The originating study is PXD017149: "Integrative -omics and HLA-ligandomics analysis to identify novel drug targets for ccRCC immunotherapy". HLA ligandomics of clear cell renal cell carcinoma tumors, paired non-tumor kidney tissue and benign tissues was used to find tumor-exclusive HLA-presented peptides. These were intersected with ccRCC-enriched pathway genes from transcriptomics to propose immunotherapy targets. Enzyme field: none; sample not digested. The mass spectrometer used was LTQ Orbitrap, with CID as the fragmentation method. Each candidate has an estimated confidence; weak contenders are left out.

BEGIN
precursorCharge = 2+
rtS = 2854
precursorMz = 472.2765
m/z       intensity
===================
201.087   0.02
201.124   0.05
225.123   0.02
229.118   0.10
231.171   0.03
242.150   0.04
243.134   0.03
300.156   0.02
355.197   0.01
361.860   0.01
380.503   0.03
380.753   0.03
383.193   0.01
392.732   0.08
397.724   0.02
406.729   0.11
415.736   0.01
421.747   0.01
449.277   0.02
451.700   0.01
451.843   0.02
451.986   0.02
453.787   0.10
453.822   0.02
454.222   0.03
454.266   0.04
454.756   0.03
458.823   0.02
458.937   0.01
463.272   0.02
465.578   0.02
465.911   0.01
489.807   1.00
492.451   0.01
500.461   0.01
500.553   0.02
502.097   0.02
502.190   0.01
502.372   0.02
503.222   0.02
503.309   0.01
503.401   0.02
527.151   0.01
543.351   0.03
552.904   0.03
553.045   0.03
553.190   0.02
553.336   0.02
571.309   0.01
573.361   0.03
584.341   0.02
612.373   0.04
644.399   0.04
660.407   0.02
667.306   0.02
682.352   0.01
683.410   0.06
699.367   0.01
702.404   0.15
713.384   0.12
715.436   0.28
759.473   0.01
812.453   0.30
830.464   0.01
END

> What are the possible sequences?
VEAADKVVL (99%)

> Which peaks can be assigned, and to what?
231.17 (y2), 573.36 (y5), 644.40 (y6), 715.44 (y7), 229.12 (b2), 300.16 (b3), 713.38 (b7), 812.45 (b8), 406.73 (b8(2+)), 397.72 (b8-H2O(2+)), 201.12 (a2), 463.27 (precursor-H2O(2+))

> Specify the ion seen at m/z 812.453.
Ion b8 is the peak at m/z 812.453: the first 8 residues (VEAADKVV), charge 1+.

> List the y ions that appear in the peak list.
y2, y5, y6 and y7.

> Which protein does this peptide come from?
Huntingtin-interacting protein 1-related protein (HIP1R, O75146), residues 887 to 895.

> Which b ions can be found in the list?
b2, b3, b7 and b8.